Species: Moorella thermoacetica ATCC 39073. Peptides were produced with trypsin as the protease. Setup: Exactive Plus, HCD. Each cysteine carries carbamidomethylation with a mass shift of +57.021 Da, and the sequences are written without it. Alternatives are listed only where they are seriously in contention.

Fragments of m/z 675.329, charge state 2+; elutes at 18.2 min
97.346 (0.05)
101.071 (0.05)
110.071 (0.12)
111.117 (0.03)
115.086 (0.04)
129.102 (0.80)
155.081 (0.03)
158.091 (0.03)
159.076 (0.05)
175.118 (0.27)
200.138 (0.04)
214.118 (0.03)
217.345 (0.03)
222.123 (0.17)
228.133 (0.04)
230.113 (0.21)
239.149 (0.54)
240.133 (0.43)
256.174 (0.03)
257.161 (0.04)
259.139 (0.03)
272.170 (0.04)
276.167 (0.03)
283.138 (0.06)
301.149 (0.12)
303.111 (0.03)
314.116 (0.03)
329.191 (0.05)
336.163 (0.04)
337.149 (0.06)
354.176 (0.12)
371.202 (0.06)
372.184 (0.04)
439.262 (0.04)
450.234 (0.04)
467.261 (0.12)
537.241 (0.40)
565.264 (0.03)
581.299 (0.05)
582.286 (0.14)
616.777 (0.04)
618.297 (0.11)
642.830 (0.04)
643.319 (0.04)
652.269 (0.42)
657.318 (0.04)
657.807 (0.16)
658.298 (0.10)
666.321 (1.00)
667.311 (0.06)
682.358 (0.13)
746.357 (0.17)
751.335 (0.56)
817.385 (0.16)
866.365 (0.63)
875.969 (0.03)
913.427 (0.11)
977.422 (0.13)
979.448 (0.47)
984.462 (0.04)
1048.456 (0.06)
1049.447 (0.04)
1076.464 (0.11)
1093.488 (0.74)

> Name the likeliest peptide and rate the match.
QKNLDVDTCTR
Reliability: high, 99%
Next best: none

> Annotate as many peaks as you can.
101.071 is a1; 158.091 is y1-NH3; 175.118 is y1; 200.138 is int NL-CO; 228.133 is int NL; 239.149 is b2-H2O; 240.133 is b2-NH3; 257.161 is b2; 259.139 is y2-NH3; 276.167 is y2; 354.176 is b3-NH3; 371.202 is b3; 467.261 is b4-NH3; 537.241 is y4; 581.299 is b5-H2O; 582.286 is b5-NH3; 652.269 is y5; 666.321 is precursor-H2O 2+; 751.335 is y6; 866.365 is y7; 979.448 is y8; 1076.464 is y9-NH3; 1093.488 is y9

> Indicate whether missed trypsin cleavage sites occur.
Missed cleavages: 1; C-terminal to K2.